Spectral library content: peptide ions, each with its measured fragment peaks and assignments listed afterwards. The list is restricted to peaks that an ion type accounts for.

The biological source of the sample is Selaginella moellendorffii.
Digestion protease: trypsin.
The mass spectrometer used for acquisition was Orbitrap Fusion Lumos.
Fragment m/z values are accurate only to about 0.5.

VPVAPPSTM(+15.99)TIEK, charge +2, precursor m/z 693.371
268.25 9 a3
339.35 7 a4
367.37 13 b4
510.43 30 y9^2
644.15 26 y12^2
738.58 10 y6
825.62 8 y7
922.66 8 y8
1019.71 100 y9
1020.73 40 y9 isotope
1090.79 25 y10
1092.70 7 b11-H2O
1171.81 9 y11-H2O
1189.83 8 y11
Reliability: high

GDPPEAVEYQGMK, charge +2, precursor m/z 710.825
567.34 2 b6
625.07 100 y11^2
666.43 5 b7
702.11 22 prec-H2O^2
755.52 4 y6
795.45 2 b8
854.68 2 y7
925.67 3 y8
1151.76 4 y10
Reliability: fairly high

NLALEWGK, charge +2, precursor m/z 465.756
200.21 17 a2
228.20 20 b2
271.21 2 a3
299.26 12 b3
390.31 3 y3
412.42 6 b4
413.46 1 b4 isotope
456.58 27 prec-H2O^2
519.37 11 y4
520.29 4 y4 isotope
632.51 39 y5
633.52 11 y5 isotope
703.60 100 y6
704.53 38 y6 isotope
Reliability: high